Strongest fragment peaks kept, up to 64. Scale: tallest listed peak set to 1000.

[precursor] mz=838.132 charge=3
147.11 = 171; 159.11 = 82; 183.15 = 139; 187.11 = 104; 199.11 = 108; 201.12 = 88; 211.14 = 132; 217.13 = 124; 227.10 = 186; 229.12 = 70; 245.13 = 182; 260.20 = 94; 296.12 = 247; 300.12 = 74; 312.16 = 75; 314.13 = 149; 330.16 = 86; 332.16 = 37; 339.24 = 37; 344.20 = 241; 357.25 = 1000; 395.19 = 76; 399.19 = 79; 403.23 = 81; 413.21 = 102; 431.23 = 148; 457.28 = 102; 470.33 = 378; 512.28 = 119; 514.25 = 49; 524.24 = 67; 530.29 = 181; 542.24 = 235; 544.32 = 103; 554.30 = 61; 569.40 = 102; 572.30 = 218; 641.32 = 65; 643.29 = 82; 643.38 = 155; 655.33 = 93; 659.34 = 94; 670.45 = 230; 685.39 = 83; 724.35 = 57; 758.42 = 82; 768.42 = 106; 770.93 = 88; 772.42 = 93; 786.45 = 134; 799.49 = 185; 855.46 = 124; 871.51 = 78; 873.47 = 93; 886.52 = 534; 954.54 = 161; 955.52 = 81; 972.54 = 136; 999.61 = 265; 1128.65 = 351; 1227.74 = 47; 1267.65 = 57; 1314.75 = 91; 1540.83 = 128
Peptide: VSPFVLDLTPESVELSETVLPLK
Confidence in the match: very high, 99%
Molecular formula: C116H190N24O37 | Calculated mass: 2511.3724 Da | Intensity explained: 78% | Protein match: Sugar fermentation stimulation protein homolog (sfsA, P61662) | Neutral mass: 2511.374 Da | Residues whose order the peaks leave open: V1-S2, P3-F4, L8-T9, P10-E11, S12-V13
Marked peaks:
147.11 = 171 = y1; 159.11 = 82 = a2; 183.15 = 139 = internal-LP-28; 187.11 = 104 = b2; 199.11 = 108 = internal-TP; 201.12 = 88 = internal-LS; 211.14 = 132 = internal-LP; 217.13 = 124 = internal-PF-28; 227.10 = 186 = internal-PE; 229.12 = 70 = internal-LD; 245.13 = 182 = internal-PF; 260.20 = 94 = y2; 296.12 = 247 = internal-PES-18; 300.12 = 74 = none; 312.16 = 75 = internal-DLT-18; 314.13 = 149 = internal-PES; 330.16 = 86 = internal-DLT; 332.16 = 37 = internal-SPF; 339.24 = 37 = y3-18; 344.20 = 241 = internal-PFV; 357.25 = 1000 = y3; 395.19 = 76 = none; 399.19 = 79 = none; 403.23 = 81 = a4; 413.21 = 102 = none; 431.23 = 148 = b4; 457.28 = 102 = internal-PFVL; 470.33 = 378 = y4; 512.28 = 119 = none; 514.25 = 49 = none; 524.24 = 67 = none; 530.29 = 181 = b5; 542.24 = 235 = internal-PESVE; 544.32 = 103 = none; 554.30 = 61 = none; 569.40 = 102 = y5; 572.30 = 218 = internal-PFVLD; 641.32 = 65 = none; 643.29 = 82 = none; 643.38 = 155 = b6; 655.33 = 93 = none; 659.34 = 94 = none; 670.45 = 230 = y6; 685.39 = 83 = internal-PFVLDL; 724.35 = 57 = none; 758.42 = 82 = b7; 768.42 = 106 = none; 770.93 = 88 = y14^2+; 772.42 = 93 = none; 786.45 = 134 = none; 799.49 = 185 = y7; 855.46 = 124 = none; 871.51 = 78 = none; 873.47 = 93 = none; 886.52 = 534 = y8; 954.54 = 161 = none; 955.52 = 81 = none; 972.54 = 136 = b9; 999.61 = 265 = y9; 1128.65 = 351 = y10; 1227.74 = 47 = none; 1267.65 = 57 = b12-18; 1314.75 = 91 = y12; 1540.83 = 128 = y14

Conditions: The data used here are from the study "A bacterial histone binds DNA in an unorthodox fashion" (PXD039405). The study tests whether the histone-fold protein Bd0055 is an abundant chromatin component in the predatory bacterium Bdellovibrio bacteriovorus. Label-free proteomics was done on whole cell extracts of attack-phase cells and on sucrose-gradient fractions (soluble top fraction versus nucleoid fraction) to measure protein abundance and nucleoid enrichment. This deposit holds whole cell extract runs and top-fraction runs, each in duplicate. Recorded for this sample: organism: Bdellovibrio bacteriovorus; material: cells; extract: whole cell extract; method: Q Exactive, HCD, 120 min gradient. Digested with trypsin. Peptide fragmentation: HCD.